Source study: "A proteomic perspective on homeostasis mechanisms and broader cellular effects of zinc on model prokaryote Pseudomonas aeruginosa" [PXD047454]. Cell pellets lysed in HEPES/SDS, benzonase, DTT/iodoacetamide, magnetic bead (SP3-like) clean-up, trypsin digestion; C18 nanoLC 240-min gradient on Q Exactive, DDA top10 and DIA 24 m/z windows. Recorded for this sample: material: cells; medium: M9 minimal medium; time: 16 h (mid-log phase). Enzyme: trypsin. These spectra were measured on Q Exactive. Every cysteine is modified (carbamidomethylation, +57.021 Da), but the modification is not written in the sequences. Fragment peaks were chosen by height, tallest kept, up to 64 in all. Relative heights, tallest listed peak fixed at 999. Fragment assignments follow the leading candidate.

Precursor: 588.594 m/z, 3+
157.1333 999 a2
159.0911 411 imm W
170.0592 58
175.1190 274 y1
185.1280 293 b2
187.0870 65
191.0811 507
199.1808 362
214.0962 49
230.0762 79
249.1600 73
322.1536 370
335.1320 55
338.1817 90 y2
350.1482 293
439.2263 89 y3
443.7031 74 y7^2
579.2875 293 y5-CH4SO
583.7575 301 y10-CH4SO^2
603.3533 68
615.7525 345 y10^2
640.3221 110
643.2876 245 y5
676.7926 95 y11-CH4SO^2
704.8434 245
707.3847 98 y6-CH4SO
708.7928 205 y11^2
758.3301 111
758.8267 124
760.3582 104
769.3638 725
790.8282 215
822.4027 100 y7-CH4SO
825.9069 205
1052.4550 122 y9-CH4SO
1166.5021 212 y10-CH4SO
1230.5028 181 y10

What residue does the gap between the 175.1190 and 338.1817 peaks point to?
The residue mass of tyrosine (Y) is 163.0633, which matches the gap of 163.0627.

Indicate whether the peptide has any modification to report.
Yes, the peptide bears oxidation on M11.

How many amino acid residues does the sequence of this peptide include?
Number of residues: 14.

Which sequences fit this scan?
AIYWNDDDKGM(+15.99)TYR
Certainty: confident, 99%

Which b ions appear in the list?
b2.

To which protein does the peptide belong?
Elongation factor G 1 (fusA, Q9HWD2), residues 190 to 203.

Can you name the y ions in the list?
y1, y2, y3, y5, y7, y10 and y11.

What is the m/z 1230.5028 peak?
m/z 1230.5028 is labelled y10, which refers to the last 10 residues (NDDDKGMTYR), charge 1+.